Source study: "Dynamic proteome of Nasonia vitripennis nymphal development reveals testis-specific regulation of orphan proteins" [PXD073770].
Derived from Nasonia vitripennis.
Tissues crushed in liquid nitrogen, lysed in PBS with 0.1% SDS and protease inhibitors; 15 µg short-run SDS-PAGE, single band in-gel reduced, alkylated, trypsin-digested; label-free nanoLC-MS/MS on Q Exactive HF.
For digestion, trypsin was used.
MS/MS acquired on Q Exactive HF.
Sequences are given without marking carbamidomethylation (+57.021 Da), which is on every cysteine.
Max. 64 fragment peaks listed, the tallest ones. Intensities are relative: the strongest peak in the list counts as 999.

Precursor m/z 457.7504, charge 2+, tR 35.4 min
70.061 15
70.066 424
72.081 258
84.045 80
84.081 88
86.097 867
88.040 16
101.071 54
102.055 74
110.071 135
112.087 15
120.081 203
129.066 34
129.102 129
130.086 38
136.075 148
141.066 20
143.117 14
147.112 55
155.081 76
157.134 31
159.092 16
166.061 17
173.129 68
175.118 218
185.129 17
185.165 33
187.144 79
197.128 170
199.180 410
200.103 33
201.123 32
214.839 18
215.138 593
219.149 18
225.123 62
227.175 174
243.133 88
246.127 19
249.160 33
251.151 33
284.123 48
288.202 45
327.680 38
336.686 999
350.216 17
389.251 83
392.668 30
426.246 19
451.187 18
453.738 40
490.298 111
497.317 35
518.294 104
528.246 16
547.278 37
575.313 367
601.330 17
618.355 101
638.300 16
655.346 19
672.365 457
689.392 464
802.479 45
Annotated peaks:
175.12 → y1 +R
288.20 → y2 +L
389.25 → y3 +T
518.29 → y4 +E
575.31 → y5 +G
672.37 → y6 +P
336.69 → y6 2+
243.13 → b2 +EL
655.35 → y6-NH3
327.68 → y6-H2O 2+
225.12 → b2-H2O
102.06 → a1
215.14 → a2
155.08 → int(PG)
284.12 → int(PGE)
70.07 → Imm-P
84.05 → Imm-E-H2O
86.10 → Imm-L/I
112.09 → Imm-R-NH3
Suggested sequence: ELPGETLR, very high, 99%
Modifications: none; Molecular formula: C39H67N11O14; Calculated mass: 913.4869 Da; Mass error: -0.7 ppm; Intensity explained: 58%; Bond coverage: 6 of 7; From protein: Chitin-binding type-2 domain-containing protein (100122740, A0A7M7HDI1); Position in protein: 506-513; Protein's organism: Nasonia vitripennis
Likely also present: LLAQTTLR/2 at m/z 458.28, with b2 227.18, y4 490.30, y5 618.36, y6 689.39, y7 802.48